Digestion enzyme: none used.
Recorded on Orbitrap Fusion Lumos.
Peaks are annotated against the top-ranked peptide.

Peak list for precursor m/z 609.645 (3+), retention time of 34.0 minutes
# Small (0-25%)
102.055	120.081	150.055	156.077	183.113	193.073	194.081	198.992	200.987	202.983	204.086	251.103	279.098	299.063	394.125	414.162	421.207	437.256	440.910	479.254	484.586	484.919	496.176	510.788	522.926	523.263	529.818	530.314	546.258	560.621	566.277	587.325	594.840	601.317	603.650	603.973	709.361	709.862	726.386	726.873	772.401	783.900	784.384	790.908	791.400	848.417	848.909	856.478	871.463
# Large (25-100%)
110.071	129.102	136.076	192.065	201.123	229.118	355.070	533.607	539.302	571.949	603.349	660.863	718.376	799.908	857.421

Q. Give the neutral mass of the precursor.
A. Neutral mass: 1825.913 Da; formula: (m/z − 1.00728) × 3.

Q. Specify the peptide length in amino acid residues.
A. Number of residues: 15.

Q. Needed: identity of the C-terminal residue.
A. Phenylalanine (F).

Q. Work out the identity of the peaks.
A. immonium F 120.081 | immonium Y 136.076 | a2 201.123 | b2 229.118 | int. DY-CO 251.103 | int. DY 279.098 | int. DYD 394.125 | y7^2+ 437.256 | y12^3+ 479.254 | y8^2+ 510.788 | y13^3+ 533.607 | y9^2+ 539.302 | y14^3+ 571.949 | y10-NH3^2+ 594.840 | y10^2+ 603.349 | prec-NH3^3+ 603.973 | y11^2+ 660.863 | y12-NH3^2+ 709.862 | y12^2+ 718.376 | y13-H2O^2+ 790.908 | y13-NH3^2+ 791.400 | y13^2+ 799.908 | y14-H2O^2+ 848.417 | y14-NH3^2+ 848.909 | y7-NH3 856.478 | y14^2+ 857.421

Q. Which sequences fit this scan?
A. IDYDDKGFPLGQRRF
ID confidence: 99%